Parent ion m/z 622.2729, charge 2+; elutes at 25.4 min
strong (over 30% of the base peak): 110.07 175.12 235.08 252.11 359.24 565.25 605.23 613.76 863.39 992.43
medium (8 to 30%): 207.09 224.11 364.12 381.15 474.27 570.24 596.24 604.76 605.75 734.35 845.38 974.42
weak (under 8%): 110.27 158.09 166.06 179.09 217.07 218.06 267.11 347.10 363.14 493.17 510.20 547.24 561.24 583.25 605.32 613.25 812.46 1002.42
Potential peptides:
  NHEEEMN[Deamidated]ALR, 99%
Chemical formula: C49H78N16O20S | Monoisotopic mass: 1242.5299 Da | Precursor error: +1.1 ppm | Matched intensity: 79%
Matched peaks:
110.07,imm H
158.09,y1-NH3+
175.12,y1+
224.11,a2+
235.08,b2-NH3+
252.11,b2+
267.11,int HE
359.24,y3+
363.14,b3-H2O+
364.12,b3-NH3+
381.15,b3+
474.27,y4+
493.17,b4-NH3+
510.20,b4+
565.25,y9++
613.76,prec-NH3++
734.35,y6+
845.38,y7-H2O+
863.39,y7+
974.42,y8-H2O+
992.43,y8+

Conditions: The sample under study is from Homo sapiens. Experimental condition: material: tumor tissue; clinical group: papillary craniopharyngioma. Digestion protease: trypsin. Instrument = Q Exactive Plus; fragmentation = HCD.